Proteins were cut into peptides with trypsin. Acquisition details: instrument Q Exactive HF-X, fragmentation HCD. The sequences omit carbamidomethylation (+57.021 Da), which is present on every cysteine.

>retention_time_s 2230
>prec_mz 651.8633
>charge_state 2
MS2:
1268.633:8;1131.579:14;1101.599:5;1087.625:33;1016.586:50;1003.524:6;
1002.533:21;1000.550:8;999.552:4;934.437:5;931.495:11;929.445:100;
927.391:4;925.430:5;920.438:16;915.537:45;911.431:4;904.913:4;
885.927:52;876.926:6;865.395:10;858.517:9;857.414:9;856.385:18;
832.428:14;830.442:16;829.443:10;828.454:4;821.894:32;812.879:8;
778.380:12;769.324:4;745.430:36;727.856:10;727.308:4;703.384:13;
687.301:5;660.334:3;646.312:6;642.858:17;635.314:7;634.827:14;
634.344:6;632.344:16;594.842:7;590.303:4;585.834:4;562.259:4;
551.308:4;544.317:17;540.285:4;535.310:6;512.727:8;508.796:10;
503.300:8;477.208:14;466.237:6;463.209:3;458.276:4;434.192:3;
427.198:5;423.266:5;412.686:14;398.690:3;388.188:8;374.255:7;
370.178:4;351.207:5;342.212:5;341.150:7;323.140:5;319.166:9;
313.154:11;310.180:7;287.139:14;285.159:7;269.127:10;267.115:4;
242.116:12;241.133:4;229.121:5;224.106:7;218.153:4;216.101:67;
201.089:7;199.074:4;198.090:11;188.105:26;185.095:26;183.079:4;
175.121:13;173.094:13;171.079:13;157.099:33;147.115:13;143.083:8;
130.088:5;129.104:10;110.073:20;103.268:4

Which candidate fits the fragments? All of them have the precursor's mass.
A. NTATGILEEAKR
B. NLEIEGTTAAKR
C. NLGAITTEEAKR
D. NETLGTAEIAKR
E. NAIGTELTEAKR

A fits best.

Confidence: 99%
Fragment ions: 175.12 (y1), 374.26 (y3), 503.30 (y4), 632.34 (y5), 745.43 (y6), 858.52 (y7), 915.54 (y8), 458.28 (y8^2+), 1016.59 (y9), 508.80 (y9^2+), 1087.63 (y10), 544.32 (y10^2+), 594.84 (y11^2+), 216.10 (b2), 287.14 (b3), 388.19 (b4), 999.55 (y9-NH3), 535.31 (y10-H2O^2+), 585.83 (y11-H2O^2+), 198.09 (b2-H2O), 199.07 (b2-NH3), 269.13 (b3-H2O), 370.18 (b4-H2O), 427.20 (b5-H2O), 540.29 (b6-H2O), 188.11 (a2), 642.86 (parent-H2O^2+), 173.09 (int TA), 183.08 (int EA-H2O), 201.09 (int EA)